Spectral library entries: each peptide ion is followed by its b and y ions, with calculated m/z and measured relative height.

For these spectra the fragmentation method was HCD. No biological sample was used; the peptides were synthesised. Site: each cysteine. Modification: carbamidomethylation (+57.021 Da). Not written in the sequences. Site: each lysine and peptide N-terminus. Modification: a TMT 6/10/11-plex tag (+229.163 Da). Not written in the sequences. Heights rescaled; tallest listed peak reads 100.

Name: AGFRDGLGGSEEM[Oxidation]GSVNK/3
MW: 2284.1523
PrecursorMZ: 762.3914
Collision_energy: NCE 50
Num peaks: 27
120.0811 56 imm(F)
301.2073 69 b1
331.2028 13 b4^2
358.2288 74 b2
376.2757 89 y1
388.7163 35 b5^2
417.2270 7 b6^2
490.3187 100 y2
502.2798 7 b8^2
505.2972 62 b3
530.7905 12 b9^2
574.3065 13 b10^2
589.3871 34 y3
638.8278 19 b11^2
661.3983 14 b4
676.4191 11 y4
703.3491 16 b12^2
733.4406 28 y5
776.4252 18 b5
833.4467 7 b6
955.4492 4 b17^2
964.4727 5 y16^2
1003.5522 5 b8
1060.5737 6 b9
1147.6057 5 b10
1276.6483 7 b11
1405.6909 5 b12

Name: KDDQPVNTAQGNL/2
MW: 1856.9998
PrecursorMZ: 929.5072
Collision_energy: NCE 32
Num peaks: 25
132.1019 1 y1
246.1448 16 y2
303.1663 10 y3
431.2249 38 y4
502.2620 15 y5
571.3345 63 b6^2
587.4281 15 b1
603.3097 7 y6
628.3560 77 b7^2
678.8798 82 b8^2
702.4550 30 b2
714.3984 92 b9^2
717.3526 6 y7
778.4277 100 b10^2
806.9384 38 b11^2
817.4820 87 b3
863.9598 47 b12^2
913.4738 10 y9
945.5406 43 b4
1041.5323 6 y10
1042.5934 5 b5
1141.6617 22 b6
1255.7047 10 b7
1356.7523 2 b8
1427.7894 1 b9

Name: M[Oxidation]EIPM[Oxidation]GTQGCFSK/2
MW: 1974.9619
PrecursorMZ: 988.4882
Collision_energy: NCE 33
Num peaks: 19
376.2757 34 y1
377.2056 18 b1
463.3078 26 y2
478.2471 9 y6^2
506.2482 79 b2
610.3762 18 y3
619.3323 100 b3
679.3257 22 y10^2
716.3850 2 b4
735.8677 2 y11^2
770.4068 10 y4
827.4283 29 y5
863.4204 2 b5
955.4869 22 y6
1056.5345 7 y7
1113.5560 26 y8
1357.6442 40 y10
1470.7283 3 y11
1599.7709 2 y12

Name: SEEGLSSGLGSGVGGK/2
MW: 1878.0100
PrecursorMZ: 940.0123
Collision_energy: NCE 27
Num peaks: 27
317.2022 26 b1
376.2757 31 y1
433.2972 31 y2
446.2448 55 b2
490.3187 100 y3
575.2874 77 b3
589.3871 14 y4
632.3089 23 b4
646.4086 33 y5
717.3935 14 y14^2
733.4406 24 y6
745.3929 56 b5
790.4620 65 y7
832.4250 33 b6
903.5461 13 y8
919.4570 21 b7
960.5676 25 y9
976.4785 13 b8
1047.5996 20 y10
1089.5625 22 b9
1134.6316 25 y11
1146.5840 8 b10
1247.7157 3 y12
1290.6375 4 b12
1304.7372 16 y13
1389.7059 9 b13
1446.7274 2 b14

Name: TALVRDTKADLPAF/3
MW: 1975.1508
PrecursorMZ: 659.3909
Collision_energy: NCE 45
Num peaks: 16
166.0863 23 y1
237.1234 22 y2
331.2179 34 b1
334.1761 35 y3
385.7579 9 b5^2
402.2550 65 b2
443.2714 21 b6^2
447.2602 3 y4
515.3391 100 b3
614.4075 32 b4
672.4242 4 b8^2
707.9427 6 b9^2
731.4168 4 y11^2
765.4562 39 b10^2
885.5355 5 b6
986.5832 8 b7

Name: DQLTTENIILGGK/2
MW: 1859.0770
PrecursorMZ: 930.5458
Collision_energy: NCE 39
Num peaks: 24
345.1971 83 b1
376.2757 29 y1
433.2972 36 y2
473.2557 77 b2
490.3187 100 y3
586.3398 48 b3
587.3557 6 y9^2
603.4027 70 y4
687.3875 27 b4
716.4868 40 y5
788.4351 14 b5
829.5709 10 y6
917.4777 23 b6
943.6138 14 y7
1031.5206 45 b7
1072.6564 8 y8
1144.6047 31 b8
1173.7041 9 y9
1257.6888 17 b9
1274.7517 11 y10
1370.7728 8 b10
1387.8358 3 y11
1427.7943 2 b11
1515.8944 2 y12

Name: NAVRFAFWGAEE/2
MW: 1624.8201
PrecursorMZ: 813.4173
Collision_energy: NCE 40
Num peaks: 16
148.0604 30 y1
277.1030 8 y2
344.2131 47 b1
415.2502 49 b2
444.7663 27 b6^2
514.3187 40 b3
518.3005 37 b7^2
611.3401 27 b8^2
639.8509 100 b9^2
670.4198 13 b4
675.3694 30 b10^2
739.8907 22 b11^2
888.5253 15 b6
1035.5938 24 b7
1278.6945 10 b9
1282.6215 13 y11

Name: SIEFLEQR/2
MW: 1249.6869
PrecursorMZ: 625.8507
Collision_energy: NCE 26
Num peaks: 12
175.1190 16 y1
303.1775 100 y2
317.2022 8 b1
430.2863 7 b2
559.3289 21 b3
692.3726 14 y5
706.3973 14 b4
819.4814 24 b5
821.4152 6 y6
934.4993 7 y7
948.5240 95 b6
1076.5825 10 b7

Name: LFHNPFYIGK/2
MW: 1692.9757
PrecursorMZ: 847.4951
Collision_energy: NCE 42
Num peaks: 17
343.2543 100 b1
376.2757 25 y1
419.7423 3 b5^2
433.2972 58 y2
490.3227 67 b2
493.2765 3 b6^2
546.3813 27 y3
627.3816 30 b3
709.4446 19 y4
741.4245 26 b4
838.4773 4 b5
856.5130 5 y5
953.5658 24 y6
985.5457 4 b6
1067.6086 4 y7
1148.6090 2 b7
1204.6676 2 y8

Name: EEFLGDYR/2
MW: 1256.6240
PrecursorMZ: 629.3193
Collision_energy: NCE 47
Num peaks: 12
175.1190 51 y1
338.1823 100 y2
359.2128 24 b1
453.2092 2 y3
488.2554 54 b2
623.3148 1 y5
635.3238 27 b3
748.4079 6 b4
770.3832 2 y6
805.4293 4 b5
899.4258 2 y7
920.4563 7 b6

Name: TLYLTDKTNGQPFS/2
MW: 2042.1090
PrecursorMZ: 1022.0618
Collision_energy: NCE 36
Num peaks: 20
253.1183 11 y2
331.2179 42 b1
350.1711 25 y3
444.3019 42 b2
607.3653 40 b3
647.3946 15 b7^2
697.9184 9 b8^2
720.4493 25 b4
754.9399 20 b9^2
783.4506 30 b10^2
821.4970 9 b5
847.4799 100 b11^2
896.0063 3 b12^2
936.5240 35 b6
969.5405 9 b13^2
1107.5996 11 y8
1222.6266 4 y9
1323.6742 5 y10
1436.7583 3 y11
1508.8724 3 b9

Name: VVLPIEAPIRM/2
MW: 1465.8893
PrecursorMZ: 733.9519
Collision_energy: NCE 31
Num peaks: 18
306.1594 3 y2
329.2386 87 b1
428.3070 77 b2
463.7600 2 y8^2
516.2963 10 y4
541.3911 100 b3
587.3334 89 y5
638.4438 2 b4
659.4265 33 b10^2
716.3760 6 y6
751.5280 11 b5
829.4600 2 y7
880.5705 40 b6
926.5128 68 y8
951.6076 22 b7
1039.5969 24 y9
1138.6653 34 y10
1161.7445 2 b9

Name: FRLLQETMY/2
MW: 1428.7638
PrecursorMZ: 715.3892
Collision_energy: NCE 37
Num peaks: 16
182.0812 31 y1
313.1216 20 y2
377.2386 4 b1
380.2576 6 b4^2
444.2869 32 b5^2
508.8082 84 b6^2
533.3397 12 b2
559.3320 100 b7^2
624.8522 36 b8^2
646.4238 5 b3
759.5079 16 b4
887.5665 18 b5
1016.6090 33 b6
1053.5398 7 y8
1117.6567 33 b7
1248.6971 5 b8